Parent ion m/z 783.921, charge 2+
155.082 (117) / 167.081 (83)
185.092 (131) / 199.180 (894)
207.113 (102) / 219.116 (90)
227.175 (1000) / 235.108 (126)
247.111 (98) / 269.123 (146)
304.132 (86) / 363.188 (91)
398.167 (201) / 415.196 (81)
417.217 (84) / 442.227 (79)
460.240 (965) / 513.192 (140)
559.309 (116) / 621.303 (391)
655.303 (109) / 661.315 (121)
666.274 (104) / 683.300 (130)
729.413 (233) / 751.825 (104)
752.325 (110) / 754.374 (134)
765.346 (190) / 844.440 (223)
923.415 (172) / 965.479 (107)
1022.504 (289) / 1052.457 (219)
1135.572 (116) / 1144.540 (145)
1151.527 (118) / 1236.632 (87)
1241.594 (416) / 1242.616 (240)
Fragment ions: 363.188 [y3]; 460.240 [y4]; 559.309 [y5]; 729.413 [y7]; 844.440 [y8]; 1144.540 [y11]; 1241.594 [y12]; 621.303 [y12++]; 227.175 [b2]; 442.227 [y4-H2O]; 199.180 [a2]; 155.082 [internal-PG]; 167.081 [internal-PS-H2O]; 185.092 [internal-PS]; 269.123 [internal-PGN]; 398.167 [internal-PGNE]; 513.192 [internal-PGNEN[Deamidated]]
Candidate: IIVPGNEN[Deamidated]GLVPSEK, secure, 99%
Molecular formula: C69H115N17O24 | Matched intensity: 64% | Cleavages seen: 8 of 14 | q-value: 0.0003 | Protein match: Replicase protein (repA, Q1LB00) | Taxon: Cupriavidus metallidurans | Neutral mass: 1565.827 Da

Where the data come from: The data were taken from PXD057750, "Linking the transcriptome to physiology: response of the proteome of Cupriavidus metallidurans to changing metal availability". Sample: Cupriavidus metallidurans CH34. Sample details: medium: Tris-buffered mineral salt medium with sodium gluconate. enzyme=trypsin. Measured on Orbitrap Exploris 480 (HCD).